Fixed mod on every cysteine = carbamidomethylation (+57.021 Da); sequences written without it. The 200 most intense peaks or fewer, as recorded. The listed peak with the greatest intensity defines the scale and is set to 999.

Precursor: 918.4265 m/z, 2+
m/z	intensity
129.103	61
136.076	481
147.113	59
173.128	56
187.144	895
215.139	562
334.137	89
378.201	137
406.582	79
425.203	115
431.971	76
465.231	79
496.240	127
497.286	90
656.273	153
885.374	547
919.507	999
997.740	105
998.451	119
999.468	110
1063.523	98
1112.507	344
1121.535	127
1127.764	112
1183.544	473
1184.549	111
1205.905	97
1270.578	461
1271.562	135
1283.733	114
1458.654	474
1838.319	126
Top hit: TLYSTSANLTQCAYDK
How sure: 99%
Mods: only the fixed ones
Molecular formula: C78H122N20O29S
Monoisotopic mass: 1834.8407 Da
Error: -1.2 ppm
Explained intensity: 68%
Backbone bonds with an ion: 12 of 15
Neutral mass: 1834.838 Da
Interpreted peaks: 129.10: y(1)-H2O, 136.08: imm(Y), 147.11: y(1), 187.14: a(2), 215.14: b(2), 378.20: b(3), 425.20: y(3), 465.23: b(4), 496.24: y(4), 656.27: y(5), 885.37: y(7), 998.45: y(8), 1112.51: y(9), 1183.54: y(10), 1184.55: y(10) iso1, 1270.58: y(11), 1458.65: y(13)

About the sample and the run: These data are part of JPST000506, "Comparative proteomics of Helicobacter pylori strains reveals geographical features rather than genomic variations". Digestion was done with trypsin.